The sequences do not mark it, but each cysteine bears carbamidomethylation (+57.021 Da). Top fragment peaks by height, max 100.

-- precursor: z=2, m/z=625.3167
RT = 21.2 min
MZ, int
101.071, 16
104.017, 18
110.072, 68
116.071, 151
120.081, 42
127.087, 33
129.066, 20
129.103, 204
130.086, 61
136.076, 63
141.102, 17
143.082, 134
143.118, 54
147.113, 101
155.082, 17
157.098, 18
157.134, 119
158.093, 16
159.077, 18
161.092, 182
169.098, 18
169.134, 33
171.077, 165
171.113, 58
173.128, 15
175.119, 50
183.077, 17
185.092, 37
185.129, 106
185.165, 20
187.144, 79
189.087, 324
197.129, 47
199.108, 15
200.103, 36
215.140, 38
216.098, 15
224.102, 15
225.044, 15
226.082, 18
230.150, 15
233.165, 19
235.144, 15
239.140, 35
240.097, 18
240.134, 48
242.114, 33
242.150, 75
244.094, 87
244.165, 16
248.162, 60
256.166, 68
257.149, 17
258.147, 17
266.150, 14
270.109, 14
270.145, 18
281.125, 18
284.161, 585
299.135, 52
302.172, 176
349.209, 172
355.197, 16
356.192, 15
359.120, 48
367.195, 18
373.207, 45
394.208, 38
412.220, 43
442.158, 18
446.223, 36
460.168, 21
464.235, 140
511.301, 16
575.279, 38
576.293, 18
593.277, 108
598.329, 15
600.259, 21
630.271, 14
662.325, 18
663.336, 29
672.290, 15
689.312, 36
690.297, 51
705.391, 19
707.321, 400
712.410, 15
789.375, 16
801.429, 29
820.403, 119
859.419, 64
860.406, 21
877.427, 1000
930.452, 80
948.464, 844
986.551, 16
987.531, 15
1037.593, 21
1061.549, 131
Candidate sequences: {"STIAGINEDTTK": 0.99}
Monoisotopic mass: 1248.6198 Da
Backbone bonds with an ion: 10 of 11
Taxon: Homo sapiens
Neutral mass: 1248.619 Da
Stretches of unproven order: S1-T2
Fragment annotation:
| m/z | ion |
|---|---|
| 101.071 | AG-CO internal |
| 129.066 | AG internal |
| 129.103 | y1-H2O |
| 130.086 | y1-NH3 |
| 143.118 | GI-CO internal |
| 147.113 | y1 |
| 157.134 | IA-CO internal |
| 161.092 | a2 |
| 171.077 | b2-H2O |
| 171.113 | GI internal |
| 185.129 | IA internal |
| 187.144 | TI-CO internal |
| 189.087 | b2 |
| 197.129 | TI-H2O internal |
| 215.140 | TI internal |
| 216.098 | NE-CO internal |
| 226.082 | NE-H2O internal |
| 230.150 | y2-H2O |
| 242.150 | IAG internal |
| 244.094 | NE internal |
| 248.162 | y2 |
| 284.161 | b3-H2O |
| 302.172 | b3 |
| 349.209 | y3 |
| 355.197 | b4-H2O |
| 356.192 | AGIN internal |
| 359.120 | NED internal |
| 373.207 | b4 |
| 412.220 | b5-H2O |
| 446.223 | y4-H2O |
| 460.168 | NEDT internal |
| 464.235 | y4 |
| 593.277 | y5 |
| 689.312 | y6-H2O |
| 690.297 | y6-NH3 |
| 707.321 | y6 |
| 820.403 | y7 |
| 859.419 | y8-H2O |
| 860.406 | y8-NH3 |
| 877.427 | y8 |
| 930.452 | y9-H2O |
| 948.464 | y9 |
| 1061.549 | y10 |

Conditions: Sample organism: Homo sapiens. The study maps proteome changes in primary human peripheral blood mononuclear cells after inflammatory stimulation and after treatment of activated cells with the glucocorticoid dexamethasone. This dataset holds the nuclear protein fraction of stimulated, dexamethasone-treated cells from three donors, each split into four fractions and measured twice. Recorded for this sample: material: peripheral blood mononuclear cells; treatment: inflammatory stimulation plus dexamethasone; extract: nuclear proteins; method: Q Exactive LC-MS/MS. The spectra were recorded with HCD fragmentation.